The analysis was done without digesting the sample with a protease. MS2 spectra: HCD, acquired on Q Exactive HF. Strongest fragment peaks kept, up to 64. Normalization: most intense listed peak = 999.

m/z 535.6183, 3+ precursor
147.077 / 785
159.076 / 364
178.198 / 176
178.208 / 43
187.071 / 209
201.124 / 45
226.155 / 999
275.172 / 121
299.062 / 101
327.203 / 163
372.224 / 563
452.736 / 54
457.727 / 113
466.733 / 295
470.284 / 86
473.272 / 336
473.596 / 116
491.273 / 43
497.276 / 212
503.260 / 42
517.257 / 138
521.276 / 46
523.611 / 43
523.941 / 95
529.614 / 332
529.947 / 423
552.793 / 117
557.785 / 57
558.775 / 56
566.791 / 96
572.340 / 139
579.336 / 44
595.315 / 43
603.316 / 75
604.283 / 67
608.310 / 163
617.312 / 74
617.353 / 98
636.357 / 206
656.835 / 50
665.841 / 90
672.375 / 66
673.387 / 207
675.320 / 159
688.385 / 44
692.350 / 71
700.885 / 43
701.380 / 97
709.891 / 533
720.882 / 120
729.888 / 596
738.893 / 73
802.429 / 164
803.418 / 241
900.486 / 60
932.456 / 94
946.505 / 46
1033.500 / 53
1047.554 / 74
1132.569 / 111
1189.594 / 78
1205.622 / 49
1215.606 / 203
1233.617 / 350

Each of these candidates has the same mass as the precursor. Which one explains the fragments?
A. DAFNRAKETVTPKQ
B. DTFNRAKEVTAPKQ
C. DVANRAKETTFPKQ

A
Matched b and y fragment ions: 24 for A, 7 for B and 7 for C.

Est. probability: 99%
Peaks accounted for: {"147.077": "y1", "275.172": "y2", "372.224": "y3", "473.272": "y4", "572.340": "y5", "673.387": "y6", "802.429": "y7", "579.336": "y10++", "636.357": "y11++", "709.891": "y12++", "473.596": "y12+++", "497.276": "y13+++", "187.071": "b2", "604.283": "b5", "675.320": "b6", "803.418": "b7", "932.456": "b8", "466.733": "b8++", "1033.500": "b9", "517.257": "b9++", "1132.569": "b10", "566.791": "b10++", "1233.617": "b11", "617.312": "b11++", "665.841": "b12++", "729.888": "b13++", "700.885": "y12-H2O++", "701.380": "y12-NH3++", "457.727": "b8-H2O++", "557.785": "b10-H2O++", "1215.606": "b11-H2O", "608.310": "b11-H2O++", "656.835": "b12-H2O++", "720.882": "b13-H2O++", "159.076": "a2", "1205.622": "a11", "529.614": "precursor-H2O+++", "529.947": "precursor-NH3+++", "201.124": "internal-TV", "226.155": "internal-PK", "327.203": "internal-TPK", "470.284": "internal-NRAK"}